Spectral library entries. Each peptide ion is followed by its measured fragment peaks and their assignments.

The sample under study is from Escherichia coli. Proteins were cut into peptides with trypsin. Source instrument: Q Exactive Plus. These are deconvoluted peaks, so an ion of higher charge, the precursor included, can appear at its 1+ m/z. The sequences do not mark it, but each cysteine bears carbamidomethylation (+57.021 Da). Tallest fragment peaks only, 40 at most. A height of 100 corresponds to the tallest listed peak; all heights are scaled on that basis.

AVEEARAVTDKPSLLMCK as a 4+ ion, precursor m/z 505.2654
110.071 4
129.102 33 y1-H2O
130.086 4 y1-NH3
143.118 70 a2
147.112 5 y1
171.113 21 b2
176.019 5
187.107 4
201.123 4 internal-VT
226.118 5
244.129 3 internal-DK
260.040 3
261.024 15
272.172 4
278.051 84
299.059 5
307.143 8 y2
418.994 4
438.183 7 y3
488.769 3 y8 2+
579.256 4
588.325 3
638.322 6 b6-H2O
656.333 4 b6
710.296 9
751.382 7 y6
757.383 3
823.378 8
848.435 62 y7
854.395 4
872.407 20
1000.502 10
1010.505 8
1230.641 9
1343.723 3
1589.847 7 y14
1718.889 15 y15
1829.922 26 y16-H2O
1847.932 100 y16
1946.996 11 y17
Conf.: secure